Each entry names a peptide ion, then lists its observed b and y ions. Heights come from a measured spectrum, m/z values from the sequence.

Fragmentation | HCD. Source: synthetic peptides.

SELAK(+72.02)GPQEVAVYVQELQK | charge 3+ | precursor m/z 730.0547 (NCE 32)
147.11 21 y1
330.17 43 b3
372.72 11 y6++
388.26 14 y3
517.30 16 y4
601.32 18 b5
645.36 40 y5
658.34 13 b6
744.43 27 y6
755.39 21 b7
907.49 53 y7
1006.56 49 y8
1012.49 10 b9
1077.59 100 y9
1176.66 9 y10
1305.70 9 y11

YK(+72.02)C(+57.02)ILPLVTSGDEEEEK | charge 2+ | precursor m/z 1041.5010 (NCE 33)
147.11 19 y1
276.16 5 y2
364.19 60 b2
534.24 8 y4
663.28 13 y5
835.33 10 y7
922.36 19 y8
1023.41 40 y9
1122.48 14 y10
1235.56 9 y11
1332.62 100 y12
1445.70 23 y13
1558.78 7 y14

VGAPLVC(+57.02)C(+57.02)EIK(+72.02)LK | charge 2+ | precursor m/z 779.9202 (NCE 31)
147.11 57 y1
157.10 100 b2
228.13 29 b3
260.20 33 y2
325.19 22 b4
431.74 3 y6++
438.27 33 b5
460.31 38 y3
537.34 13 b6
573.40 20 y4
702.44 16 y5
857.40 2 b8
986.44 12 b9
1121.57 2 y8
1299.64 4 b11
1402.74 1 y11

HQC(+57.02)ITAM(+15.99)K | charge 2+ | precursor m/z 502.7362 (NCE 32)
147.11 100 y1
266.12 68 b2
294.15 24 y2
356.17 2 b6++
365.19 19 y3
429.68 4 b7++
466.23 12 y4
579.32 18 y5
711.32 3 b6

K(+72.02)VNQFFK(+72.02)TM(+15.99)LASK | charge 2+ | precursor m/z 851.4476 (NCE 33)
147.11 69 y1
234.14 60 y2
300.19 80 b2
305.18 54 y3
414.23 48 b3
418.27 36 y4
542.29 31 b4
565.30 35 y5
666.35 80 y6
689.36 21 b5
866.47 74 y7
1013.53 100 y8
1160.60 64 y9
1402.70 63 y11

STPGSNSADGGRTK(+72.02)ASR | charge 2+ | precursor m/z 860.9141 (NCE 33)
175.12 68 y1
286.14 16 b3
343.16 95 b4
430.19 49 b5
544.24 21 b6
544.24 21 b12++
631.27 56 b7
702.31 100 b8
1087.48 8 b12

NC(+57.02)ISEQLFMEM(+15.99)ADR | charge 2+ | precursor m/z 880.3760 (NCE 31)
175.12 100 y1
290.15 16 y2
361.18 15 y3
508.22 27 y4
604.24 19 b5
637.26 28 y5
743.34 9 y12++
768.30 19 y6
823.35 10 y13++
915.37 63 y7
992.45 4 b8
1028.45 54 y8
1156.51 27 y9
1285.56 22 y10
1372.59 48 y11
1470.61 9 b12
1485.67 20 y12

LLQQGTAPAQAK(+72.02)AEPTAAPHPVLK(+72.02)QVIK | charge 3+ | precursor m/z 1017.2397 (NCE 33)
147.11 14 y1
227.18 17 b2
260.20 9 y2
355.23 19 b3
540.31 11 b5
615.88 10 y10++
687.44 14 y5
740.39 10 b14++
785.97 37 y14++
986.07 13 y17++
996.65 61 y8
1085.62 10 y19++
1121.13 15 y20++
1133.70 8 y9
1169.66 45 y21++
1205.18 11 y22++
1230.76 72 y10
1301.79 21 y11
1372.83 10 y12
1570.93 100 y14
1699.97 25 y15
1771.01 20 y16

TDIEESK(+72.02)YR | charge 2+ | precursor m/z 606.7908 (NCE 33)
175.12 98 y1
217.08 75 b2
330.17 18 b3
338.18 13 y2
438.20 10 b7++
538.30 15 y3
556.27 37 y8++
625.33 45 y4
754.37 67 y5
883.42 100 y6
996.50 53 y7